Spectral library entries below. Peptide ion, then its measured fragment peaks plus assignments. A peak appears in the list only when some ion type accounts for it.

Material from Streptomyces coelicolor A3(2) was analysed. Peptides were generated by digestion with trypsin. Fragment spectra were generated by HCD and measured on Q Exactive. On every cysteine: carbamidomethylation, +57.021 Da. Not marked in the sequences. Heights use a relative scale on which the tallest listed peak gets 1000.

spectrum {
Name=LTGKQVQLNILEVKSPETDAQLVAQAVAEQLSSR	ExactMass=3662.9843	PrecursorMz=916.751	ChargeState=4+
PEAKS
mass 101.071 | h 217 | label Q immonium
mass 143.116 | h 82 | label internal-VA-CO
mass 171.111 | h 174 | label internal-VA
mass 175.118 | h 154 | label y1
mass 186.123 | h 78 | label internal-GK
mass 200.101 | h 313 | label internal-AQ
mass 228.133 | h 218 | label internal-QV
mass 262.149 | h 312 | label y2
mass 271.138 | h 174 | label internal-AQA
mass 299.169 | h 145 | label internal-VAQ
mass 329.143 | h 81 | label internal-AEQ
mass 341.215 | h 60 | label internal-VQL
mass 349.180 | h 416 | label y3
mass 443.173 | h 139 | label internal-PETD
mass 462.265 | h 331 | label y4
mass 483.271 | h 185 | label b9-NH3²⁺
mass 491.784 | h 182 | label b9²⁺
mass 548.325 | h 255 | label b10²⁺
mass 572.319 | h 71 | label y5-H2O
mass 590.321 | h 365 | label y5
mass 627.380 | h 71 | label b6
mass 642.266 | h 80 | label internal-PETDAQ
mass 669.384 | h 89 | label b12²⁺
mass 701.348 | h 73 | label y6-H2O
mass 719.360 | h 672 | label y6
mass 755.444 | h 143 | label b7
mass 790.398 | h 1000 | label y7
mass 802.787 | h 66 | label b22³⁺
mass 826.482 | h 159 | label b15²⁺
mass 868.524 | h 76 | label b8
mass 889.467 | h 965 | label y8
mass 960.503 | h 770 | label y9
mass 982.556 | h 157 | label b9
mass 1047.550 | h 183 | label b19²⁺
mass 1070.540 | h 66 | label y10-H2O
mass 1071.535 | h 76 | label y10-NH3
mass 1083.090 | h 74 | label b20²⁺
mass 1088.567 | h 506 | label y10
mass 1095.647 | h 160 | label b10
mass 1147.116 | h 345 | label b21²⁺
mass 1159.594 | h 618 | label y11
mass 1203.643 | h 79 | label b22²⁺
mass 1204.143 | h 179 | label b22²⁺ iso1
mass 1258.671 | h 222 | label y12
}
How sure: 99%

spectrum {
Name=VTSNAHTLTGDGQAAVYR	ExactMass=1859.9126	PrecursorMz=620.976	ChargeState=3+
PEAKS
mass 110.071 | h 788 | label H immonium
mass 115.086 | h 110 | label internal-AA-CO
mass 136.075 | h 310 | label Y immonium
mass 143.080 | h 73 | label internal-AA
mass 158.091 | h 109 | label y1-NH3
mass 173.127 | h 385 | label a2
mass 175.117 | h 1000 | label y1
mass 183.111 | h 62 | label b2-H2O
mass 186.085 | h 86 | label internal-NA
mass 200.102 | h 203 | label internal-QA
mass 201.122 | h 199 | label b2
mass 239.112 | h 97 | label internal-HT
mass 242.148 | h 59 | label internal-AAV
mass 321.152 | h 241 | label y2-NH3
mass 338.179 | h 313 | label y2
mass 437.247 | h 205 | label y3
mass 508.283 | h 533 | label y4
mass 579.321 | h 695 | label y5
mass 693.322 | h 60 | label b7-H2O
mass 747.371 | h 86 | label y7-NH3
mass 764.393 | h 372 | label y7
mass 830.905 | h 72 | label y16²⁺
mass 881.422 | h 90 | label y17²⁺
mass 936.448 | h 263 | label y9
mass 1037.486 | h 301 | label y10
mass 1251.618 | h 98 | label y12
}
How sure: 99%

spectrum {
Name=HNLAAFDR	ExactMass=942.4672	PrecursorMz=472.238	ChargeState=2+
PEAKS
mass 110.071 | h 1000 | label H immonium
mass 112.086 | h 30 | label R-NH3 immonium
mass 120.080 | h 125 | label F immonium
mass 158.091 | h 71 | label y1-NH3
mass 175.118 | h 280 | label y1
mass 185.127 | h 38 | label internal-LA
mass 200.137 | h 54 | label internal-NL-CO
mass 224.112 | h 21 | label a2
mass 228.133 | h 59 | label internal-NL
mass 235.081 | h 73 | label b2-NH3
mass 252.108 | h 132 | label b2
mass 256.164 | h 23 | label internal-LAA
mass 263.101 | h 30 | label internal-FD
mass 273.117 | h 66 | label y2-NH3
mass 299.168 | h 49 | label internal-NLA
mass 347.181 | h 69 | label b3-H2O
mass 348.164 | h 20 | label b3-NH3
mass 365.191 | h 20 | label b3
mass 420.184 | h 43 | label y3-NH3
mass 508.245 | h 38 | label y4
mass 579.283 | h 70 | label y5
mass 692.366 | h 118 | label y6
mass 789.384 | h 53 | label y7-NH3
mass 806.408 | h 156 | label y7
}
How sure: 99%

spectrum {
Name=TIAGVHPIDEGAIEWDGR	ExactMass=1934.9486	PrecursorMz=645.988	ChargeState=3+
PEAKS
mass 102.055 | h 29 | label E immonium
mass 110.071 | h 544 | label H immonium
mass 158.091 | h 79 | label y1-NH3
mass 159.091 | h 69 | label W immonium
mass 175.118 | h 67 | label y1
mass 183.148 | h 62 | label internal-PI-CO
mass 187.143 | h 1000 | label a2
mass 211.141 | h 17 | label internal-PI
mass 215.115 | h 29 | label y2-NH3
mass 215.138 | h 157 | label b2
mass 232.139 | h 447 | label y2
mass 235.118 | h 64 | label internal-HP
mass 237.135 | h 18 | label internal-VH
mass 294.153 | h 19 | label internal-GVH
mass 302.094 | h 18 | label internal-DEG
mass 326.168 | h 19 | label internal-PID
mass 347.166 | h 73 | label y3
mass 365.190 | h 156 | label internal-AGVH
mass 455.211 | h 19 | label internal-PIDE
mass 533.242 | h 182 | label y4
mass 579.323 | h 29 | label b6
mass 644.274 | h 49 | label y5-H2O
mass 662.284 | h 219 | label y5
mass 738.846 | h 60 | label y13-H2O²⁺
mass 775.361 | h 101 | label y6
mass 861.408 | h 31 | label y16²⁺
mass 903.429 | h 52 | label y8
mass 1032.460 | h 73 | label y9
mass 1147.490 | h 20 | label y10
mass 1161.572 | h 70 | label b12
mass 1357.638 | h 117 | label y12
mass 1358.634 | h 123 | label y12 iso1
}
How sure: 99%